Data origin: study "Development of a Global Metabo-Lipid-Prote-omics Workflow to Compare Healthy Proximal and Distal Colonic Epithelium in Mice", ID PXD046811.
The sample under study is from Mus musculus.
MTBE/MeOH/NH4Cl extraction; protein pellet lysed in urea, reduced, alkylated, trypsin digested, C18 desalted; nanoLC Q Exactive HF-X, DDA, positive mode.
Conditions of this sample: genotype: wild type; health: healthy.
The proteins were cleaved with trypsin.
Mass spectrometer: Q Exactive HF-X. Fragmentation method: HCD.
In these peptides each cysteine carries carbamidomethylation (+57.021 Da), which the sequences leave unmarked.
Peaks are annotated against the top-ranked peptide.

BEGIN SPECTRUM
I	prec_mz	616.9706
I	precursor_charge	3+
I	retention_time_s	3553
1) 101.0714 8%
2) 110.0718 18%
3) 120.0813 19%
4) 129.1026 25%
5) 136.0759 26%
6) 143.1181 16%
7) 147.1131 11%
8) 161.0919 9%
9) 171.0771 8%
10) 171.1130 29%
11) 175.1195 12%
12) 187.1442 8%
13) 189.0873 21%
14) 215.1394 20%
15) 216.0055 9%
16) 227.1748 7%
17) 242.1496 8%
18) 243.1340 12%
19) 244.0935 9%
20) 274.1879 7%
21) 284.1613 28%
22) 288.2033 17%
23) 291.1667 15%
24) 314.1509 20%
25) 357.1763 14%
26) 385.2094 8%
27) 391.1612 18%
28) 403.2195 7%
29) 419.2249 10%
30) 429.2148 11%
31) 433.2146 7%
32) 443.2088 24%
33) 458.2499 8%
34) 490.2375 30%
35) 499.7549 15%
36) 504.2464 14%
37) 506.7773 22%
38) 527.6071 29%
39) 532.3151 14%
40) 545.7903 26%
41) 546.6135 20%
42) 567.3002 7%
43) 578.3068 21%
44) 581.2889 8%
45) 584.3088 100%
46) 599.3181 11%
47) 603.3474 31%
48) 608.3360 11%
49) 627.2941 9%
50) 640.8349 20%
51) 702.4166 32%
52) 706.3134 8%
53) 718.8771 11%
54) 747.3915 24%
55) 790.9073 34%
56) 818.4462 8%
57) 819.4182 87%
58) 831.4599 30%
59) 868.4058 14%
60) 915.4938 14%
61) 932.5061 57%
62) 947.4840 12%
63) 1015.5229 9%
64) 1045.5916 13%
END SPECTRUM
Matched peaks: y(1) +R 175.1195, y(5) 433.2146, y(6) +G 490.2375, y(7) +H 627.2941, y(7)^2 314.1509, y(18)^2 868.4058, b(2) +IG 171.1130, y(12)-H3PO4^2 567.3002, y(13)-H3PO4^2 640.8349, y(15)-H3PO4^2 718.8771, y(16)-H3PO4^2 747.3915, y(17)-H3PO4^2 790.9073, y(18)-H3PO4^2 819.4182, a(2) 143.1181, p-H3PO4^3 584.3088, imm(H) 110.0718, imm(F) 120.0813
Rank 1: IGSGGVFRAPS(ph)IHGGSGGR
Certainty: very likely
PTMs: phosphorylation on S11
Chemical formula: C75H122N27O26P
Theoretical neutral mass: 1847.8792 Da
Explained intensity: 38%
Protein match: Keratin, type I cytoskeletal 19 (Krt19, P19001)
Species: Mus musculus
Measured neutral mass: 1847.890 Da
Stretches of unproven order: S3-I12, G15-G18